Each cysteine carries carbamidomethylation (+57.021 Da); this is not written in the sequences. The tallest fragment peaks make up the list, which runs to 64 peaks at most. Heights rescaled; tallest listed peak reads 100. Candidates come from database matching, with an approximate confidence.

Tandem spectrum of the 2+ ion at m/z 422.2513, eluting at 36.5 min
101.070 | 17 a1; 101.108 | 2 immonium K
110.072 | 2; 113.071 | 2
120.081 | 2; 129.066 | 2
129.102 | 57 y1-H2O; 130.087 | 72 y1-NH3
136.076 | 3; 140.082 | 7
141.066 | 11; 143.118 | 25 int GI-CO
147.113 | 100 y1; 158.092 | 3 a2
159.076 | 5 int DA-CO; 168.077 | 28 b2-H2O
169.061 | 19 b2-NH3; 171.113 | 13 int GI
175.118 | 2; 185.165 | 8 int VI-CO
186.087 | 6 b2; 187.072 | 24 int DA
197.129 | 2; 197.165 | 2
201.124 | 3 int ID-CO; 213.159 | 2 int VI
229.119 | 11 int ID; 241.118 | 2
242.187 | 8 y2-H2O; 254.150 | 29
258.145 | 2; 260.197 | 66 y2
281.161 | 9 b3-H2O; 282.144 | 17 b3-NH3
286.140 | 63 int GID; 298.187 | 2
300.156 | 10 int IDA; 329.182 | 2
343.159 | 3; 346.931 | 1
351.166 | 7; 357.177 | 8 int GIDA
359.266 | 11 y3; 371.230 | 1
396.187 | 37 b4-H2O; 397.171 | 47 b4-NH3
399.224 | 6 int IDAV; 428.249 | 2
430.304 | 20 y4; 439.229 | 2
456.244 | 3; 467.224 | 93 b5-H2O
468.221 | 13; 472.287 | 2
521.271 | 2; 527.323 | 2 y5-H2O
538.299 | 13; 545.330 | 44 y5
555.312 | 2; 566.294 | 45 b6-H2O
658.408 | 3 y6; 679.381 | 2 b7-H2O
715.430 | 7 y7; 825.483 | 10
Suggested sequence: QGIDAVIK - 0.98
Mods: none
Formula: C37H66N10O12
Calculated monoisotopic mass: 842.4862 Da
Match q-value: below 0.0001

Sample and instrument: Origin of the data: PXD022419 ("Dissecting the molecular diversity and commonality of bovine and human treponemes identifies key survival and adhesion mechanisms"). Conditions of this sample: material: cell pellet. Protein digestion was performed with trypsin. Which instrument? Q Exactive.